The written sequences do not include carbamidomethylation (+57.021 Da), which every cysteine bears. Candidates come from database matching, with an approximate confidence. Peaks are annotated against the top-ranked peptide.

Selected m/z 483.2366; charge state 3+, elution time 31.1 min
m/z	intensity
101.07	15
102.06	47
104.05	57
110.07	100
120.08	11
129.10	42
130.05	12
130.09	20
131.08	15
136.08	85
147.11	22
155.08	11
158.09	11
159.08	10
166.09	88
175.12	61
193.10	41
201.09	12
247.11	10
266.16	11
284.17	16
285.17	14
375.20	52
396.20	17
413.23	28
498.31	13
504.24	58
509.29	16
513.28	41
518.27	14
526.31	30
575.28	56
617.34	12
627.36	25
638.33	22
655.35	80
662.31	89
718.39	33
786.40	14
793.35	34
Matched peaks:
662.31  y6+
655.35  b5+
175.12  y1+
504.24  y4+
104.05  M immonium
575.28  y5+
375.20  y3+
102.06  E immonium
793.35  y7+
526.31  b4+
413.23  b3+
627.36  a5+
638.33  b5-NH3+
396.20  b3-NH3+
509.29  b4-NH3+
131.08  internal-SA-CO
101.07  a1+
786.40  b6+
285.17  b2+
498.31  a4+
201.09  internal-AE
158.09  y1-NH3+
159.08  internal-SA
Match: QRQLEMSAEAER
Certainty: 99%
Alternatives: none
Modifications: none; Formula: C57H98N20O22S; Theoretical neutral mass: 1446.6885 Da; Precursor mass error: -0.4 ppm; Matched intensity: 58%; Source protein: Plectin (PLEC, Q15149); Neutral mass: 1446.688 Da; Order not fixed by the main ion series: Q1-R2, A10-E11

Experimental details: The sample is from Homo sapiens. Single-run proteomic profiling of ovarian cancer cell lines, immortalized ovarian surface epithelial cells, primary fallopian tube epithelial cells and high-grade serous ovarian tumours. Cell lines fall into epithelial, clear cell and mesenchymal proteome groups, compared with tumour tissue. Sample conditions: material: cell line; strain: OVCAR5. Enzyme: trypsin. The fragments were produced by HCD.